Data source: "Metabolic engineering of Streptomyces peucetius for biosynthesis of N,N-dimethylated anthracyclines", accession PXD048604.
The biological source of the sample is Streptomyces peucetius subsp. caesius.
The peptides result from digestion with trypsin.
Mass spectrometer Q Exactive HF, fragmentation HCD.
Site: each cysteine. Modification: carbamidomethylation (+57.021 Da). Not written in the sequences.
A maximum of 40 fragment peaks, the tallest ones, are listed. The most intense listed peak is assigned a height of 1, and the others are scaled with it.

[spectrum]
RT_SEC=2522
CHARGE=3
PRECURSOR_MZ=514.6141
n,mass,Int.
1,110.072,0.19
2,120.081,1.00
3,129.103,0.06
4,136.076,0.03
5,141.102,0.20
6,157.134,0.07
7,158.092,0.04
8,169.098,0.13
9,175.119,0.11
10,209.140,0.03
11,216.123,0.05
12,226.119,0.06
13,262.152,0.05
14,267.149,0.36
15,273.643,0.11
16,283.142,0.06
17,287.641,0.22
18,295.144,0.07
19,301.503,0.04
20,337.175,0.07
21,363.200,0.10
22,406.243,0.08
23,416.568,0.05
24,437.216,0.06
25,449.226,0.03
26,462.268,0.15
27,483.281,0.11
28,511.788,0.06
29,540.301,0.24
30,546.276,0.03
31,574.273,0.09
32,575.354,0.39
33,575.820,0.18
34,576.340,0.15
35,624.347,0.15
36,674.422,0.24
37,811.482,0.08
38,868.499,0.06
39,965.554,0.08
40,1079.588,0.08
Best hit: FFPAGGPGHVLVTSR, probability 99%
PTMs: none; Calculated monoisotopic mass: 1540.8150 Da; Precursor mass error: +3.5 ppm; Matched intensity: 82%; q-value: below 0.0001; Residues whose order the peaks leave open: none
Fragment ions:
| m/z | ion |
|---|---|
| 110.072 | H immonium |
| 120.081 | F immonium |
| 141.102 | internal PA-CO |
| 158.092 | y1-NH3 |
| 169.098 | internal PA |
| 175.119 | y1 |
| 226.119 | internal PAG |
| 262.152 | y2 |
| 267.149 | a2 |
| 283.142 | internal PAGG |
| 295.144 | b2 |
| 363.200 | y3 |
| 406.243 | y7++ |
| 416.568 | y13+++ |
| 437.216 | internal PAGGPG |
| 462.268 | y4 |
| 483.281 | y9++ |
| 511.788 | y10++ |
| 540.301 | y11++ |
| 575.354 | y5 |
| 575.820 | y12++ |
| 624.347 | y13++ |
| 674.422 | y6 |
| 811.482 | y7 |
| 868.499 | y8 |
| 965.554 | y9 |
| 1079.588 | y11 |